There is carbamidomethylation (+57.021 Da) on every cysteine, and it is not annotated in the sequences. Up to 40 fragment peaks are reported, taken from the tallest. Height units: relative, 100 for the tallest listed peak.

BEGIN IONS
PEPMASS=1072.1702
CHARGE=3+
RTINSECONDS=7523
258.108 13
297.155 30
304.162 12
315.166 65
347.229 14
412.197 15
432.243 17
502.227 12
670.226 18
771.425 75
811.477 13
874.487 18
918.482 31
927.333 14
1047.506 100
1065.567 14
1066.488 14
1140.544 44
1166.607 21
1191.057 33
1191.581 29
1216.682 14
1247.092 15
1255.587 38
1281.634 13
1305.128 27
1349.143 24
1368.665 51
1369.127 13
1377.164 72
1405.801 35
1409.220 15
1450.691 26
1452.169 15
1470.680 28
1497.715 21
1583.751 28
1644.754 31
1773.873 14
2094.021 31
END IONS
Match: NSLFGSVETWPWQVLSTGGKEEVSYEER - 0.90
Modifications: none; Formula: C144H212N36O48; Calculated mass: 3213.5255 Da; Intensity explained: 58%; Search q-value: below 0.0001; Protein: Heme-binding protein 1 (Hebp1, G3HB42); Residues: 7-34; Order not shown by the fragments: N1-L3, G5-S6, P11-V14, S16-E26, E27-R28
Fragment assignments:
  297.155 b3-H2O
  304.162 y2
  315.166 b3
  412.197 int. PWQ
  502.227 b5-NH3
  1047.506 y18++
  1066.488 p-NH3+++
  1140.544 y19++
  1191.057 y20++
  1247.092 y21-NH3++
  1255.587 y21++
  1305.128 y22++
  1368.665 y24-NH3++
  1377.164 y24++
  1450.691 y25++
  1470.680 y13
  1583.751 y14
  2094.021 y18

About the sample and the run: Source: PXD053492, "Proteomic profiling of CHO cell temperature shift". Material from Cricetulus griseus was analysed. The peptides result from digestion with trypsin. The instrument was Orbitrap Eclipse, and the fragmentation method was HCD.